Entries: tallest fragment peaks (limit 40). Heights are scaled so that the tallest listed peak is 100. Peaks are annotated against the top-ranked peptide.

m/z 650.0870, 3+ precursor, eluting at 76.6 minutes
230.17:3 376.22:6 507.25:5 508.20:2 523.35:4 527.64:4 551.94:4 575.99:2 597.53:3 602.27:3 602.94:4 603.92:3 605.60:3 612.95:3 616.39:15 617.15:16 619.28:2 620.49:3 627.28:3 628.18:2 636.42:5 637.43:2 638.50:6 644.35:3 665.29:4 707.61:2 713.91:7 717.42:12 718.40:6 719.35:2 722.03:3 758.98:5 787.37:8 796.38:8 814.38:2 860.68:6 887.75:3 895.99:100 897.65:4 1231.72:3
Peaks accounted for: 376.22 is y1 +K(tmt) | 507.25 is y2 +M | 620.49 is y3 +I | 717.42 is y4 +P | 597.53 is y8(2+) | 1231.72 is b7 | 616.39 is b7(2+) | 787.37 is b10(2+) +PIM | 602.27 is y3-H2O | 508.20 is y2 13C | 718.40 is y4 13C
Peptide call: (tmt)-AK(tmt)PVLLEPIMK(tmt) plus a sodium ion in place of a proton (+21.982 Da), site not determined
Confidence: fairly confident
Precursor neutral mass: 1947.239 Da

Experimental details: Sampled organism(s): Escherichia coli. Recorded for this sample: strain: DH5-alpha; material: cell lysate digest; medium: LB broth. Cleaved with trypsin. The measurements used Orbitrap Fusion as the mass spectrometer and CID for fragmentation. Fragment m/z values are accurate only to about 0.5.